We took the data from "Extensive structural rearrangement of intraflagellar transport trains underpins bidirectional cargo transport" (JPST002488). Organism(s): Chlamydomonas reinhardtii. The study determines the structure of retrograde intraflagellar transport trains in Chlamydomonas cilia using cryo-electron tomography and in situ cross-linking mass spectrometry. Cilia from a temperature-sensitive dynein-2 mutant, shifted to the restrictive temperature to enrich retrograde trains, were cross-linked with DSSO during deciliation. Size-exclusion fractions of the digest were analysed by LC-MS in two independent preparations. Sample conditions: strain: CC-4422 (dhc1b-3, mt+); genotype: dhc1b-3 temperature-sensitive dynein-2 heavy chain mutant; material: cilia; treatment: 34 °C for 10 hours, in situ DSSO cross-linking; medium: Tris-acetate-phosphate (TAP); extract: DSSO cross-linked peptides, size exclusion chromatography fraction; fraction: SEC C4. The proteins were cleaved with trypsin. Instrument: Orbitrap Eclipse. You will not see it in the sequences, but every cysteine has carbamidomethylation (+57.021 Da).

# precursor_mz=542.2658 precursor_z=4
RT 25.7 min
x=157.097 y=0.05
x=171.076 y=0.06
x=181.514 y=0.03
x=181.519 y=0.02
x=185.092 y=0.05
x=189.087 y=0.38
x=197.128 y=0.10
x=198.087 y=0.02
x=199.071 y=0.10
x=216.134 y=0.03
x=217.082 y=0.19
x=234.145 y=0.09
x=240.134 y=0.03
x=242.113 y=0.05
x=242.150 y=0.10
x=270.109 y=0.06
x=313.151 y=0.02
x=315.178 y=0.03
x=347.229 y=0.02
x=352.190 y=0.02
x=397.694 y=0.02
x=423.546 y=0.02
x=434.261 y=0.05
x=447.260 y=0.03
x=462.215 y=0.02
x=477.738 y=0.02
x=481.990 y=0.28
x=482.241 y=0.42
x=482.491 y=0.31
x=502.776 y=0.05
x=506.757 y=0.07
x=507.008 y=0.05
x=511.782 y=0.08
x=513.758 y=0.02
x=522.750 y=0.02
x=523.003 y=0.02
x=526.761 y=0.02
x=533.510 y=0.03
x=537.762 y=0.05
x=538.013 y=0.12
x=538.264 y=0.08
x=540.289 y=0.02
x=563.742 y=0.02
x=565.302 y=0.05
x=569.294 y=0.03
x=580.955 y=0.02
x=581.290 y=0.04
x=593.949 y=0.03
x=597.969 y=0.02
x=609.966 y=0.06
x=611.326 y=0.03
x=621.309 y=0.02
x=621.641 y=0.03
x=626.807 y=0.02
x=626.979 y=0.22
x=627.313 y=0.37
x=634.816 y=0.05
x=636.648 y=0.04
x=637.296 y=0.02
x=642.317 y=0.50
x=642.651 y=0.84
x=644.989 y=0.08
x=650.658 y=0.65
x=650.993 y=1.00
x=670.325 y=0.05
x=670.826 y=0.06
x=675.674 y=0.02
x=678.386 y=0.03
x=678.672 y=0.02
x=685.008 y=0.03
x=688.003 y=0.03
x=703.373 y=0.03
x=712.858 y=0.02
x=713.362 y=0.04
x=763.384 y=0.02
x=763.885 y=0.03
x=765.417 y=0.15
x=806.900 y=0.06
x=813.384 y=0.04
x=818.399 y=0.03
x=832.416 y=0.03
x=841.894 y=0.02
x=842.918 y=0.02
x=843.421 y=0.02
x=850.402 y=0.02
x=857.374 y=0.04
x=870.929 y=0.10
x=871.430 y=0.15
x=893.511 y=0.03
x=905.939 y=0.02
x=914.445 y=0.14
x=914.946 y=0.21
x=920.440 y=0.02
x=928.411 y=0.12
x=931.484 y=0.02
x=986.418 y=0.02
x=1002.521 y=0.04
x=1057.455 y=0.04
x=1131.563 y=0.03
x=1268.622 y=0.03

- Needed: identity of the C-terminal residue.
  Lysine, K.

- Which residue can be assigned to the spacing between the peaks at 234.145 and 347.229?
  The residue mass of leucine or isoleucine (L/I) is 113.084, which matches the gap of 113.084.

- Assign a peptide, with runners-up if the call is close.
  DTASRPAQSDDEKSLMSLSK
Probability correct: 99%

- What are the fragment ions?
  y2+ (234.145); y3+ (347.229); y4+ (434.261); y5+ (565.302); y6+ (678.386); y7+ (765.417); y8+ (893.511); y8++ (447.260); y9++ (511.782); y10++ (569.294); y11++ (626.807); y12++ (670.325); y15++ (818.399); y16+++ (597.969); y17+++ (626.979); y18+++ (650.658); b2+ (217.082); y2-H2O+ (216.134); y9-H2O++ (502.776); b2-H2O+ (199.071); b3-H2O+ (270.109); b11-H2O++ (563.742); a2+ (189.087); prec-H2O++++ (537.762); prec-NH3++++ (538.013); internal ASR (315.178); prec-NH3++++ M+1 (538.264); y17+++ M+1 (627.313); y18+++ M+1 (650.993); y12++ M+1 (670.826)
Looks chimeric with: AAVPSGASTGVHEAVELRDGDK, charge 4, m/z 542.28; its peaks: b3+ (242.150); y6+ (703.373); y7+ (832.416); y8+ (931.484); y9+ (1002.521); y10+ (1131.563); y11+ (1268.622)